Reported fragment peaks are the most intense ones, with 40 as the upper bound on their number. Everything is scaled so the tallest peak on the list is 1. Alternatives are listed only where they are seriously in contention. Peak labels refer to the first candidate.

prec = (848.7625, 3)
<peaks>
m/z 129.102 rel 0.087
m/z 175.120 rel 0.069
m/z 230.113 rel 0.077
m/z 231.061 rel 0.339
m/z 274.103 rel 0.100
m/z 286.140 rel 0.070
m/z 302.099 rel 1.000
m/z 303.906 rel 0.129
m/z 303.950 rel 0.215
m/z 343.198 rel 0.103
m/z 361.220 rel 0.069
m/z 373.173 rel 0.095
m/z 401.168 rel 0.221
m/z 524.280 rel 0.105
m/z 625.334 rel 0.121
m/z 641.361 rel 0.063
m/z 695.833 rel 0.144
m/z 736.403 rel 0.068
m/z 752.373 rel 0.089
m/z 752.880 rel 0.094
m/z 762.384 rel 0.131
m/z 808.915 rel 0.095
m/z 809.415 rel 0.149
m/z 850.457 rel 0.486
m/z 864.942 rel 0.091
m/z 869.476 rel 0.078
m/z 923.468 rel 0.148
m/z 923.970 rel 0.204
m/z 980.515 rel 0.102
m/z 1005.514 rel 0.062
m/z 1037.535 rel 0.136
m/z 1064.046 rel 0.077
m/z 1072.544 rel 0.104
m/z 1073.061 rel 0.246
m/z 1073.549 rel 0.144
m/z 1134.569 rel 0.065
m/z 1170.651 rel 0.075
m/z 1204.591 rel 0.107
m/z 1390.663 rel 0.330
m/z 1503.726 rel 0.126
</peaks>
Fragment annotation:
175.120 → y1
361.220 → y3
524.280 → y4
625.334 → y5
762.384 → y6
1204.591 → y10
1390.663 → y12
695.833 → y12++
1503.726 → y13
752.373 → y13++
808.915 → y14++
923.468 → y16++
1072.544 → y19++
231.061 → b2
302.099 → b3
401.168 → b4
1064.046 → y19-NH3++
274.103 → a3
373.173 → a4
230.113 → internal TQ
286.140 → internal DAV
343.198 → internal LTQ
752.880 → y13++ iso1
809.415 → y14++ iso1
923.970 → y16++ iso1
Top candidate: DDAVANLTQLIGEAEELHTYSVR - secure
Mods: none; Chemical formula: C109H174N30O40; Calculated mass: 2543.2504 Da; Error: +6.0 ppm; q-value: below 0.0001; Organism: Mus musculus; Order not fixed by the main ion series: A5-L7, T8-Q9, G12-E13, A14-L17, S21-V22

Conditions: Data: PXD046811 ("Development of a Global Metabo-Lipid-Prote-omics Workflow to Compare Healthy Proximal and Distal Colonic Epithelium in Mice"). The sample comes from Mus musculus. Sample conditions: genotype: wild type; health: healthy. The protein sample was treated with trypsin for digestion. Which instrument and fragmentation? Q Exactive HF-X and HCD.